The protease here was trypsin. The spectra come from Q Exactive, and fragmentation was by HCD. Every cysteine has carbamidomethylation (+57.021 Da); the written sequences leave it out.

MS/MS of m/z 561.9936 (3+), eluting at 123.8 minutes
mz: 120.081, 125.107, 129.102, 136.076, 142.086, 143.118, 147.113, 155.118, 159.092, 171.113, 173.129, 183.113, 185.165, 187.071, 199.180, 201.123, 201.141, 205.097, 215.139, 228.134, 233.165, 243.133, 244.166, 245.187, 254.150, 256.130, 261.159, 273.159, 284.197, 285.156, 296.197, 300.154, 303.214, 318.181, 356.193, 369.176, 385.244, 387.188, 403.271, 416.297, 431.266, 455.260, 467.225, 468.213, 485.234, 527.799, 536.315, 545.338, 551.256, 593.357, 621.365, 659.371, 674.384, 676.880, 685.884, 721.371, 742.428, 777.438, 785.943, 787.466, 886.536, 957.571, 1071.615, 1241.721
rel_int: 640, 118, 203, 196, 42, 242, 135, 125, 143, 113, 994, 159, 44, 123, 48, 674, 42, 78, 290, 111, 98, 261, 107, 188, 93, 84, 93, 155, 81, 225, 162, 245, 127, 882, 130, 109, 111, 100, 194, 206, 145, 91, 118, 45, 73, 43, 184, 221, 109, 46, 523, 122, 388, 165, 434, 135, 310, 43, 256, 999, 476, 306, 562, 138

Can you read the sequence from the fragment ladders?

Neutral mass 1682.959 Da (precursor m/z 561.9936, 3+).

The y ions, taken from the C-terminus, build up from water plus a proton (19.018):
y1 147.113: +128.095 = K
y2 303.214: +156.101 = R
y3 416.297: +113.083 = L/I
y4 545.338: +129.041 = E
y5 674.384: +129.046 = E
y6 787.466: +113.082 = L/I
y7 886.536: +99.070 = V
y8 957.571: +71.035 = A
y9 1071.615: +114.044 = N
y11 1241.721: +170.106 = a gap consistent with A + V, or G + L/I
Gap between the last y ion and the whole peptide (MH+): 442.25 = an unread stretch

Putting the steps together: {442.25}{170.106}NAVLEELRK. This is not a full sequence. Each L may be isoleucine.

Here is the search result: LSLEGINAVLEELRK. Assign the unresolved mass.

LSLE weighs 442.243, for the gap of 442.25.
GI weighs 170.106, for the gap of 170.106.
The whole peptide comes to 1682.957 Da, against 1682.959 measured.

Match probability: 0.99
Fragment annotation: {"147.113": "y1", "303.214": "y2", "416.297": "y3", "545.338": "y4", "674.384": "y5", "787.466": "y6", "886.536": "y7", "957.571": "y8", "1071.615": "y9", "536.315": "y9++", "1241.721": "y11", "621.365": "y11++", "685.884": "y12++", "742.428": "y13++", "785.943": "y14++", "201.123": "b2", "129.102": "y1-H2O", "527.799": "y9-NH3++", "676.880": "y12-H2O++", "777.438": "y14-NH3++", "183.113": "b2-H2O", "296.197": "b3-H2O", "173.129": "a2", "143.118": "int(GI-CO)", "171.113": "int(GI)", "187.071": "int(EG)", "215.139": "int(LE-CO)", "228.134": "int(IN)", "243.133": "int(LE)", "284.197": "int(AVL)", "285.156": "int(GIN)", "300.154": "int(LEG)", "356.193": "int(GINA)", "387.188": "int(SLEG)"}